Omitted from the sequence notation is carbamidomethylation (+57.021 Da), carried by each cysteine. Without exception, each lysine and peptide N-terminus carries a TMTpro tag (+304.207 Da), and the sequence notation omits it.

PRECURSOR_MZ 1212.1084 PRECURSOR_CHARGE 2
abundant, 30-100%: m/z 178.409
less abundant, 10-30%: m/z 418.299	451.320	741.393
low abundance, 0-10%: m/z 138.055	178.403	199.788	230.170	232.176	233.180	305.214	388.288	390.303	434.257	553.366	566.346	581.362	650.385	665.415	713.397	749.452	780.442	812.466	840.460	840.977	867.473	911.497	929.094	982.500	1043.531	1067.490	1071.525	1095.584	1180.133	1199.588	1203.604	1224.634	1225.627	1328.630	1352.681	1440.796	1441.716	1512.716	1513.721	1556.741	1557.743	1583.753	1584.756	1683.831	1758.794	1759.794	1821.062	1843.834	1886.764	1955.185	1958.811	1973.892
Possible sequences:
1) IYCVACQELDSDVDK [very high]
Monoisotopic mass: 2422.2005 Da; Precursor error: +0.7 ppm; Intensity explained: 50%; Bonds covered: 14 of 14; Order not fixed by the main ion series: none
Fragment ions: intact tag (305.214), a1 (390.303), b1 (418.299), y1 (451.320), a2 (553.366), y2 (566.346), b2 (581.362), y3 (665.415), a3 (713.397), b3 (741.393), y4 (780.442), a4 (812.466), b4 (840.460), y5 (867.473), b5 (911.497), y6 (982.500), a6 (1043.531), b6 (1071.525), y7 (1095.584), b7 (1199.588), precursor-NH3^2 (1203.604), y8 (1224.634), b8 (1328.630), y9 (1352.681), b9 (1441.716), y10 (1512.716), y10 iso1 (1513.721), b10 (1556.741), y11 (1583.753), y11 iso1 (1584.756), b12 (1758.794), b12 iso1 (1759.794)

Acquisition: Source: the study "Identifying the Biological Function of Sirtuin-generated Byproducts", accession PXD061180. Source organism: Homo sapiens. Proteolysis: trypsin. Which instrument and fragmentation? Orbitrap Fusion Lumos and HCD.